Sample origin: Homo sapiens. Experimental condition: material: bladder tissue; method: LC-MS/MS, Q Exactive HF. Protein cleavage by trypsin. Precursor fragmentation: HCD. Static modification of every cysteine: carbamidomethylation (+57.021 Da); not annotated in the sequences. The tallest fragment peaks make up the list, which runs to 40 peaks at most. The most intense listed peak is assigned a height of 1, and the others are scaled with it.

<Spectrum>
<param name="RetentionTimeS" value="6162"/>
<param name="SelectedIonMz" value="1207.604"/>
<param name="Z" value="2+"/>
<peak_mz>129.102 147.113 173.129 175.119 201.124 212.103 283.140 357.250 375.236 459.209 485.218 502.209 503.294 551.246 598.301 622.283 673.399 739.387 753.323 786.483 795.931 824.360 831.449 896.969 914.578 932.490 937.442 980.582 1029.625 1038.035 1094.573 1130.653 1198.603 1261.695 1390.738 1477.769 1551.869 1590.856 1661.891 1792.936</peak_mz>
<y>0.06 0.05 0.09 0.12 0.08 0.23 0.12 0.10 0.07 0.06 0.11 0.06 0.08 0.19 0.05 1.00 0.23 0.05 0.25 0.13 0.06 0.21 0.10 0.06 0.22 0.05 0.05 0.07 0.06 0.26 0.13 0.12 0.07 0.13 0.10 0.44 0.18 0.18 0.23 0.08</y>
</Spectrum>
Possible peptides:
#1 (-17.03)-QDLPNAMAISEMTDKLGLQSLR [99%]
Mods: cyclisation to pyroglutamate on the N-terminus; Molecular formula: C102H172N28O35S2; Intensity explained: 89%; Bonds covered: 16 of 21; Source protein: ADP-ribosylation factor 4 (ARF4, P18085); Taxon: Homo sapiens; Stretches of unproven order: Q1-D2, P4-N5, T13-D14, G17-L18, S20-L21
Labelled peaks: {"173.129": "internal IS-CO", "175.119": "y1", "201.124": "internal IS", "212.103": "internal PN", "283.140": "internal PNA", "375.236": "y3", "485.218": "internal PNAMA", "503.294": "y4", "551.246": "b5", "598.301": "internal PNAMAI", "622.283": "b6", "673.399": "y6", "739.387": "y13^2", "753.323": "b7", "786.483": "y7", "795.931": "y14^2", "824.360": "b8", "831.449": "y15^2", "896.969": "y16^2", "914.578": "y8", "932.490": "y17^2", "937.442": "b9", "1038.035": "y19^2", "1094.573": "y20^2", "1130.653": "y10", "1198.603": "prec-H2O^2", "1261.695": "y11", "1390.738": "y12", "1477.769": "y13", "1590.856": "y14", "1661.891": "y15", "1792.936": "y16"}